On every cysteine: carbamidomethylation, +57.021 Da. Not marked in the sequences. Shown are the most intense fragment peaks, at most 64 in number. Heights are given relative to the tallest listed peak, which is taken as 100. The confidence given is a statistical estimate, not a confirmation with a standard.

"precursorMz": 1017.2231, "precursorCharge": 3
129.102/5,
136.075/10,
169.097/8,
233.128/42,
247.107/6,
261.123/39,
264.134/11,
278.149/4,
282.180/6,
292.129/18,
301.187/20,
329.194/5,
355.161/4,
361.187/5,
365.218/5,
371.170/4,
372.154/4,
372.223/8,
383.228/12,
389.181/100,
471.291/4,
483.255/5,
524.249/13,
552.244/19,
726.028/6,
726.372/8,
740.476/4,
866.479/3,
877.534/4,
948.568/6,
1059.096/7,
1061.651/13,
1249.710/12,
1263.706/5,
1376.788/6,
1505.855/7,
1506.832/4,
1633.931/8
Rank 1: PYQYPALTPEQKKELSDIAHRIVAPGK (prob. 99%)
Mods: none; Calculated mass: 3048.6397 Da; Mass error: +2.6 ppm; Share of listed intensity explained: 89%; Source protein: Fructose-bisphosphate aldolase A (ALDOA, P04075); Taxon: Homo sapiens; Order taken from the database: P1-Y2, P5-K12, S16-D17, R21-I22, P25-K27
Fragment annotation: 301.187 y3; 372.223 y4; 471.291 y5; 740.476 y7; 877.534 y8; 948.568 y9; 1061.651 y10; 1263.706 y12; 1376.788 y13; 1505.855 y14; 1633.931 y15; 1249.710 y23++; 261.123 b2; 389.181 b3; 552.244 b4; 129.102 y1-H2O; 371.170 b3-H2O; 372.154 b3-NH3; 233.128 a2; 361.187 a3; 524.249 a4; 169.097 internal PA; 264.134 internal YQ-CO; 282.180 internal PAL; 292.129 internal YQ; 355.161 internal PEQ; 383.228 internal PALT; 483.255 internal PEQK; 136.075 Imm-Y

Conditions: The sample was taken from Homo sapiens. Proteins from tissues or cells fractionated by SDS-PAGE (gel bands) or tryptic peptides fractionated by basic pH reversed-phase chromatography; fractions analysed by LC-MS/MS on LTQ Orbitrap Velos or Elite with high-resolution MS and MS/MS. Sample conditions: clinical group: histologically normal; time: adult; material: rectum; extract: basic reversed-phase peptide fractionation; method: basic reversed-phase fractionation, LTQ Orbitrap Elite; fraction: 03. The enzyme used for digestion was trypsin. Fragmented using HCD.